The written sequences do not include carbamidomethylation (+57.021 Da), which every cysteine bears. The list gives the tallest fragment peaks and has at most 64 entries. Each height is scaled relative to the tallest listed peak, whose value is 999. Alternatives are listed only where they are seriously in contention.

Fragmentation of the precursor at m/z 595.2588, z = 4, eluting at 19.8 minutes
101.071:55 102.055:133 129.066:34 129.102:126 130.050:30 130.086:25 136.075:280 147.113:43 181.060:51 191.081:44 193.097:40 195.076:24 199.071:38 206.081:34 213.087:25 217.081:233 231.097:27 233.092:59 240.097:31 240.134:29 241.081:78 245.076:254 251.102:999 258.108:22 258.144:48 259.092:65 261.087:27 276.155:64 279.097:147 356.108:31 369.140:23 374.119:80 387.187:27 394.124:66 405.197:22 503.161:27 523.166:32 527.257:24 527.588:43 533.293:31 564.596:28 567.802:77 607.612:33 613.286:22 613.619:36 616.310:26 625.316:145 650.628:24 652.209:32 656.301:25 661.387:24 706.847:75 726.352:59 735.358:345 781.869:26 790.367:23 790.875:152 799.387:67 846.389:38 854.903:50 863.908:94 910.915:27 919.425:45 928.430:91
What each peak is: 147.113 -> y1 +K, 276.155 -> y2 +E, 405.197 -> y3 +E, 533.293 -> y4 +K, 661.387 -> y5 +K, 567.802 -> y9(2+), 625.316 -> y10(2+) +D, 706.847 -> y11(2+) +Y, 735.358 -> y12(2+) +G, 799.387 -> y13(2+) +Q, 863.908 -> y14(2+) +E, 928.430 -> y15(2+) +E, 279.097 -> b2 +DY, 394.124 -> b3 +D, 523.166 -> b4 +E, 652.209 -> b5 +E, 129.102 -> y1-H2O, 130.086 -> y1-NH3, 258.144 -> y2-H2O, 387.187 -> y3-H2O, 616.310 -> y10-H2O(2+), 726.352 -> y12-H2O(2+), 790.875 -> y13-NH3(2+), 854.903 -> y14-H2O(2+), 919.425 -> y15-H2O(2+), 261.087 -> b2-H2O, 251.102 -> a2, 199.071 -> int SE-H2O, 217.081 -> int SE, 231.097 -> int EE-CO, 240.097 -> int EQ-H2O, 241.081 -> int EE-H2O, 245.076 -> int DE, 258.108 -> int EQ, 259.092 -> int EE, 356.108 -> int DEE-H2O, 374.119 -> int DEE, 503.161 -> int DEEE, 101.071 -> Imm-Q, 102.055 -> Imm-E, 136.075 -> Imm-Y
Plausible peptides:
1) DYDEEEQGYDSEKEKKEEK (confidence 99%)
Modified residues: none
Formula: C99H148N24O44
Calculated monoisotopic mass: 2377.0081 Da
Explained intensity: 85%
Cleavages seen: 14 of 18
Source protein: Serine/arginine-rich splicing factor 11 (SRSF11, Q05519)
Precursor neutral mass: 2377.006 Da
Order not shown by the fragments: D1-Y2, S11-E14

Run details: Biological source: Homo sapiens. Sample conditions: method: strong cation exchange fractionation; extract: strong cation exchange peptide fraction; fraction: SCX fraction 4. Digestion protease: trypsin. MS2 fragmentation method: HCD.